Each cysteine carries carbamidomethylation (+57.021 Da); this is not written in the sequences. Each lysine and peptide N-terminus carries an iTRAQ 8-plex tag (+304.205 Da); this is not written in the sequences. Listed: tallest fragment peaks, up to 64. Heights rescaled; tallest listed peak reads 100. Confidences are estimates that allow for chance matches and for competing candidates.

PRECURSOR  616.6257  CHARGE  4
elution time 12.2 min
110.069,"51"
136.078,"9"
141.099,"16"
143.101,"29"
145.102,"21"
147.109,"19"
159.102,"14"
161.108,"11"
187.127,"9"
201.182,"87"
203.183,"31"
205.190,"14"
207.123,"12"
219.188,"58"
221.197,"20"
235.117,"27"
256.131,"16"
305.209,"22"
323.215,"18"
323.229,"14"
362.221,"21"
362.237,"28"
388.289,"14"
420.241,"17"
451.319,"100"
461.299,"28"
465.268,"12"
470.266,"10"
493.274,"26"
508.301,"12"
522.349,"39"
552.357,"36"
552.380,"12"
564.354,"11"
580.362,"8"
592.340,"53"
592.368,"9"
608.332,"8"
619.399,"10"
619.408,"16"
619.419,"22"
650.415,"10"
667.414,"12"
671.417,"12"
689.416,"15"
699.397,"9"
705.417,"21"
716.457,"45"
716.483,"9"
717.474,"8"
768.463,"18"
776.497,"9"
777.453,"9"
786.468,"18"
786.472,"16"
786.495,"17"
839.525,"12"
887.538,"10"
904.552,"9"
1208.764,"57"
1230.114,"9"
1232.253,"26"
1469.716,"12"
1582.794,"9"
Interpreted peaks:
mz,ion
451.319,y1 +K
552.357,y2 +T
689.416,y3 +H
786.472,y4 +P
887.538,y5 +T
362.237,b1 +G
493.274,b2 +M
592.340,b3 +V
705.417,b4 +L
1208.764,b6 +AK
839.525,b11²⁺
671.417,y3-H2O
768.463,y4-H2O
564.354,a3
1232.253,precursor²⁺
256.131,internal-PGT
110.069,immonium H
Putative peptide: GMVLAKPGTITPHTK [very high]
Modified residues: only the fixed ones | Formula: C90[13C]21H191N28[15N]3O28S | Calculated mass: 2462.4811 Da | Mass error: -3.0 ppm | Explained intensity: 37% | Bond coverage: 10 of 14

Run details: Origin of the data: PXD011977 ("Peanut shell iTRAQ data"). Species sampled: Arachis hypogaea. Sample conditions: run type: fraction series; material: shell; extract: high-pH reversed-phase peptide fraction; itraq channels: mixed treatment conditions. The enzyme used for digestion was trypsin. For these measurements the instrument was TripleTOF 5600.